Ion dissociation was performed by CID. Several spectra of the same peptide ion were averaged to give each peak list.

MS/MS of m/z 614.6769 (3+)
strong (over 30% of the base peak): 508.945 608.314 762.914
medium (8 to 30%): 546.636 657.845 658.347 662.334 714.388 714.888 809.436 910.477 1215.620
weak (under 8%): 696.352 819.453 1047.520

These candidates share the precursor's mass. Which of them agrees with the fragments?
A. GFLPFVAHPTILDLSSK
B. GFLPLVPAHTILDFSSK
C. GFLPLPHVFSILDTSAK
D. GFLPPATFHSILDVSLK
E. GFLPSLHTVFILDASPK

(B)
b and y ions matched: 3 for A, 10 for B, 4 for C, 3 for D and 3 for E.

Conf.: 0.99
Annotation: 762.91 [y14++], 508.95 [y14+++], 608.31 [y11++], 1215.62 [y11], 658.35 [y12++ 13C], 657.85 [y12++], 546.64 [y15+++], 809.44 [y7], 714.89 [y13++ 13C], 910.48 [y8], 714.39 [y13++], 1047.52 [y9], 696.35 [y6], 819.45 [y15++]